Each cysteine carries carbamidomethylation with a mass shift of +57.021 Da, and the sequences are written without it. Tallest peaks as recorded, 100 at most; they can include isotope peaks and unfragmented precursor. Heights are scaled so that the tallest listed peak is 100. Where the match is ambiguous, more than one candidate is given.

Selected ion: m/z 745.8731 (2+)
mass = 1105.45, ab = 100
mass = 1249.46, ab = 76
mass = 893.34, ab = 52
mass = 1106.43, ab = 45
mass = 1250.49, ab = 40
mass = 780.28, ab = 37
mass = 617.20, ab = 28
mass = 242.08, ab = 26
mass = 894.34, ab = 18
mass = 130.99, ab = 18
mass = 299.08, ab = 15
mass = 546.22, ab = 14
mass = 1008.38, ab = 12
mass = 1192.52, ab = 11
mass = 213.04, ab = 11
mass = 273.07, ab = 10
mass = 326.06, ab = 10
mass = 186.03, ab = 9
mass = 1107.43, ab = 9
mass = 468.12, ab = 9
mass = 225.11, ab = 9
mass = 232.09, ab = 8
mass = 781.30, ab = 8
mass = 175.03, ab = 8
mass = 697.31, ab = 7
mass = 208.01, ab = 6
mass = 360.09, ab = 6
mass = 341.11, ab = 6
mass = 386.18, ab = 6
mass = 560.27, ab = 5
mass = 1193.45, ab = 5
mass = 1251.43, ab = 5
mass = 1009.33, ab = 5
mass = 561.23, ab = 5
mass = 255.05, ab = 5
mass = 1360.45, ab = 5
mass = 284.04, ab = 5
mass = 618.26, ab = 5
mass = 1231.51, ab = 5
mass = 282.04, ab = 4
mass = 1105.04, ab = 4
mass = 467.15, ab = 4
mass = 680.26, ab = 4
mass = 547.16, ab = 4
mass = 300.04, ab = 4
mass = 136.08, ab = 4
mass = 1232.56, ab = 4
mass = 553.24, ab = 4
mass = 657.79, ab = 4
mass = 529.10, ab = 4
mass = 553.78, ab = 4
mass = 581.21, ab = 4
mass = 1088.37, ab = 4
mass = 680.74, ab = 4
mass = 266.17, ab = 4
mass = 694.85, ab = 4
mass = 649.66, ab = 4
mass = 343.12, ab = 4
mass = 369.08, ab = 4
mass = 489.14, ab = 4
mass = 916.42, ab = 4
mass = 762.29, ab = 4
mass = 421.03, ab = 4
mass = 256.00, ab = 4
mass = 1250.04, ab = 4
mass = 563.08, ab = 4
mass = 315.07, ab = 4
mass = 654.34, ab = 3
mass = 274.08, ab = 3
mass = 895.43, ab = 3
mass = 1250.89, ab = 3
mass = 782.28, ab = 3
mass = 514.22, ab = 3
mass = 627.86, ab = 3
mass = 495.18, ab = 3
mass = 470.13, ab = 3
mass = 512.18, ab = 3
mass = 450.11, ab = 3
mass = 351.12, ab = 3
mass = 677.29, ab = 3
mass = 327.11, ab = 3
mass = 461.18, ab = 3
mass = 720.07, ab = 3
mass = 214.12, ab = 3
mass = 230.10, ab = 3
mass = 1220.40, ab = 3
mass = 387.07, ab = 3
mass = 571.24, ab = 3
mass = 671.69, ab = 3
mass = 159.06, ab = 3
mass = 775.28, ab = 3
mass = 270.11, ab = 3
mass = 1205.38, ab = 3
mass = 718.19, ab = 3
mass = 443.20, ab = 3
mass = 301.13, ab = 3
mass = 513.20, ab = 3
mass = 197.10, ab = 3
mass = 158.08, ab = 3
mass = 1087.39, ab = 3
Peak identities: 175.03 = y(1), 232.09 = y(2), 360.09 = y(3), 546.22 = y(4), 617.20 = y(5), 780.28 = y(6), 893.34 = y(7), 1008.38 = y(8), 1105.45 = y(9), 1192.52 = y(10), 1249.46 = y(11), 242.08 = b(2), 299.08 = b(3), 386.18 = b(4), 158.08 = y(1)-NH3, 343.12 = y(3)-NH3, 762.29 = y(6)-H2O, 1087.39 = y(9)-H2O, 225.11 = b(2)-NH3, 282.04 = b(3)-NH3, 369.08 = b(4)-NH3, 581.21 = b(6)-NH3, 136.08 = immonium Y, 159.06 = immonium W, 547.16 = y(4) 13C, 618.26 = y(5) 13C, 781.30 = y(6) 13C, 894.34 = y(7) 13C, 1009.33 = y(8) 13C, 1106.43 = y(9) 13C, 1193.45 = y(10) 13C
Ranked matches:
1. IQGSPDLYAWQGR (confidence 0.99)
PTMs: none; Formula: C67H99N19O20; Precursor mass error: +0.2 ppm; Bonds covered: 11 of 12; Neutral mass: 1489.732 Da; Residues the ladder does not order: I1-Q2

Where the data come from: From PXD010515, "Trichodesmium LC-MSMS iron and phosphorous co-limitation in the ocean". The sample under study is from Trichodesmium erythraeum IMS101. Recorded for this sample: strain: IMS101. Peptides were generated by digestion with trypsin. Note that the instrument was Orbitrap Fusion. Fragments were measured at unit resolution, so match them within 0.5 m/z.